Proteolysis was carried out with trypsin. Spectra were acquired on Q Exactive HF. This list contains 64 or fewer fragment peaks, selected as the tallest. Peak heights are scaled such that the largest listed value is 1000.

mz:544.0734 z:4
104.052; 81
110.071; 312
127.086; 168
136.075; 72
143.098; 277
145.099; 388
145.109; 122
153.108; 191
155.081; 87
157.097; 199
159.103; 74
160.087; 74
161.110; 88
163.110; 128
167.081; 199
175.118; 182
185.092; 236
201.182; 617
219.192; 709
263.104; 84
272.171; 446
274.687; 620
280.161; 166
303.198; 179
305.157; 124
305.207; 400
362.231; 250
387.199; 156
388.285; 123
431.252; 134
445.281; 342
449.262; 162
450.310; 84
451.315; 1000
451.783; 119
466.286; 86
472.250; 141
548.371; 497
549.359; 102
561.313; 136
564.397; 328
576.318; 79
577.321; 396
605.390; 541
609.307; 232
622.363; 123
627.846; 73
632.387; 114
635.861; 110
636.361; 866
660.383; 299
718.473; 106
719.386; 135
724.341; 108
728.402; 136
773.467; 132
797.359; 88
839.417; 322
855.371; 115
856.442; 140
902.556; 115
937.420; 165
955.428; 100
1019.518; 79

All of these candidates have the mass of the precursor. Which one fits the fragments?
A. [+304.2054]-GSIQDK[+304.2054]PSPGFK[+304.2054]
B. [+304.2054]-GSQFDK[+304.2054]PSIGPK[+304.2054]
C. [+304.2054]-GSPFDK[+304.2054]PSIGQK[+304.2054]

[+304.2054]-GSQFDK[+304.2054]PSIGPK[+304.2054], option B.

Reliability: 99%
What each peak is: 274.69: y2^2, 303.20: y3^2, 362.23: b1, 431.25: b2-H2O, 449.26: b2, 451.32: y1, 451.78: y6^2, 548.37: y2, 577.32: b3, 605.39: y3, 627.85: b6-NH3^2, 636.36: b6^2, 718.47: y4, 728.40: b8^2, 839.42: b5, 902.56: y6